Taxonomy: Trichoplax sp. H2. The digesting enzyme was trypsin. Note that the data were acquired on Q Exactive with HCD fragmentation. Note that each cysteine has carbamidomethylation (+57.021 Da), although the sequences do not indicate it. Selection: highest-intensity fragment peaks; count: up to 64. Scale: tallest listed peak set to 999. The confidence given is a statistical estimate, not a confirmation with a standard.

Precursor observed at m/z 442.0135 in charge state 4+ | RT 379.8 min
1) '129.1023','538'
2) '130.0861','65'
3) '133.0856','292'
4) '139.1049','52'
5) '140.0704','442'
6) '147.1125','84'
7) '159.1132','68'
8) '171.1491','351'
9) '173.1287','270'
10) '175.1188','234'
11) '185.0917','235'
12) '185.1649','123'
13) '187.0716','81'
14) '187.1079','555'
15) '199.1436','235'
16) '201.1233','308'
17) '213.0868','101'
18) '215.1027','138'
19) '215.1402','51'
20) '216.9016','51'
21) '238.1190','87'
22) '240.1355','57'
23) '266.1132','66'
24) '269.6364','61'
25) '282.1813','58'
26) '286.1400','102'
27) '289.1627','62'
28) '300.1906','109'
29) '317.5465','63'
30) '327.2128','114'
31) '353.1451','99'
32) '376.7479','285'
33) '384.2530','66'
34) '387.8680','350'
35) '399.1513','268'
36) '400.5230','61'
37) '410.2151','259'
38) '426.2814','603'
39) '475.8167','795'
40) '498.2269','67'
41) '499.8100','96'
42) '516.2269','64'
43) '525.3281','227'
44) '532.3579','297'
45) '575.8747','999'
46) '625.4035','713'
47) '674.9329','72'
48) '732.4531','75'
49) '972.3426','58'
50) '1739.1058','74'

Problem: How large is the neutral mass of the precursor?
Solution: With 1.00728 as the proton mass, (m/z − 1.00728) × 4 = 1764.025 Da.

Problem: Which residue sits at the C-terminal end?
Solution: R, arginine.

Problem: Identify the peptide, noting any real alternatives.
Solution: ETADVVSLVVVKPRPR, firm, 99%

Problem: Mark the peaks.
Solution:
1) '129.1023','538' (?)
2) '130.0861','65' (?)
3) '133.0856','292' (?)
4) '139.1049','52' (?)
5) '140.0704','442' (?)
6) '147.1125','84' (?)
7) '159.1132','68' (int(VS-CO))
8) '171.1491','351' (int(VV-CO))
9) '173.1287','270' (int(SL-CO))
10) '175.1188','234' (y1)
11) '185.0917','235' (?)
12) '185.1649','123' (?)
13) '187.0716','81' (int(AD))
14) '187.1079','555' (int(VS))
15) '199.1436','235' (int(VV))
16) '201.1233','308' (int(SL))
17) '213.0868','101' (b2-H2O)
18) '215.1027','138' (int(DV))
19) '215.1402','51' (?)
20) '216.9016','51' (?)
21) '238.1190','87' (?)
22) '240.1355','57' (?)
23) '266.1132','66' (?)
24) '269.6364','61' (?)
25) '282.1813','58' (int(VSL-H2O))
26) '286.1400','102' (int(ADV))
27) '289.1627','62' (?)
28) '300.1906','109' (int(VSL))
29) '317.5465','63' (y8+++)
30) '327.2128','114' (y5++)
31) '353.1451','99' (?)
32) '376.7479','285' (y6++)
33) '384.2530','66' (y10+++)
34) '387.8680','350' (?)
35) '399.1513','268' (b4-H2O)
36) '400.5230','61' (?)
37) '410.2151','259' (?)
38) '426.2814','603' (y7++)
39) '475.8167','795' (y8++)
40) '498.2269','67' (?)
41) '499.8100','96' (?)
42) '516.2269','64' (b5)
43) '525.3281','227' (y4)
44) '532.3579','297' (y9++)
45) '575.8747','999' (y10++)
46) '625.4035','713' (y11++)
47) '674.9329','72' (?)
48) '732.4531','75' (y13++)
49) '972.3426','58' (?)
50) '1739.1058','74' (?)